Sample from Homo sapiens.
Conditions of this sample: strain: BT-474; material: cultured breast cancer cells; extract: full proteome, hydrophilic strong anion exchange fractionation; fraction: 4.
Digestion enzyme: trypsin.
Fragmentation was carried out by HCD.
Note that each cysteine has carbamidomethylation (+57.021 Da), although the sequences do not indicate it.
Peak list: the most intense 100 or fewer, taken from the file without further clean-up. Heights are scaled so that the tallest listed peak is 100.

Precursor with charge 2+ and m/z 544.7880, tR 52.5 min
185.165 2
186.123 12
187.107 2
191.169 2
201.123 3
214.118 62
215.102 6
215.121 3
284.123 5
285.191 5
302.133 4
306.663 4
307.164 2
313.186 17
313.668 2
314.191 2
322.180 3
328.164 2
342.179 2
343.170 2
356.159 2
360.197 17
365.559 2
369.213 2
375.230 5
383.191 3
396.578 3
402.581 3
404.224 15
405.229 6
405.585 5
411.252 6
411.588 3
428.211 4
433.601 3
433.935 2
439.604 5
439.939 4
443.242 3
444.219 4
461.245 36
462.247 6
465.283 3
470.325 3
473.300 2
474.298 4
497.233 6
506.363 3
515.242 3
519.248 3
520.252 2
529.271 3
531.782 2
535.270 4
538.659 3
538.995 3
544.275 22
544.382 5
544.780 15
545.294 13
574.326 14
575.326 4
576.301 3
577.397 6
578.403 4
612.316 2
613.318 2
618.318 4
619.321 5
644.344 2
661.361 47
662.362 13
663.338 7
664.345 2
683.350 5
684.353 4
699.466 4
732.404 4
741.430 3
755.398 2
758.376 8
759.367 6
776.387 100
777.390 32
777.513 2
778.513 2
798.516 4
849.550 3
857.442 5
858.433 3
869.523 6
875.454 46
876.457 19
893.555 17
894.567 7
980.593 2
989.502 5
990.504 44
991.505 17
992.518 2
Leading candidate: (+43.01)-GIVDSITGQR, probability 0.99
Mods: carbamylation on the N-terminus | Chemical formula: C44H77N15O17 | Precursor mass error: -0.7 ppm | Cleavages seen: 6 of 9 | Precursor neutral mass: 1087.561 Da | Order taken from the database: G1-I2, G8-R10
Ions assigned:
186.123: a2
187.107: VD-CO internal
201.123: SI internal
214.118: b2
215.102: VD internal
215.121: b2 isotope
284.123: VDS-H2O internal
285.191: a3
302.133: VDS internal
313.186: b3
314.191: b3 isotope
322.180: y6-H2O 2+
343.170: y3-NH3
360.197: y3
428.211: b4
444.219: y4-NH3
461.245: y4
462.247: y4 isotope
497.233: b5-H2O
515.242: b5
574.326: y5
575.326: y5 isotope
661.361: y6
662.362: y6 isotope
758.376: y7-H2O
759.367: y7-NH3
776.387: y7
777.390: y7 isotope
857.442: y8-H2O
858.433: y8-NH3
875.454: y8
876.457: y8 isotope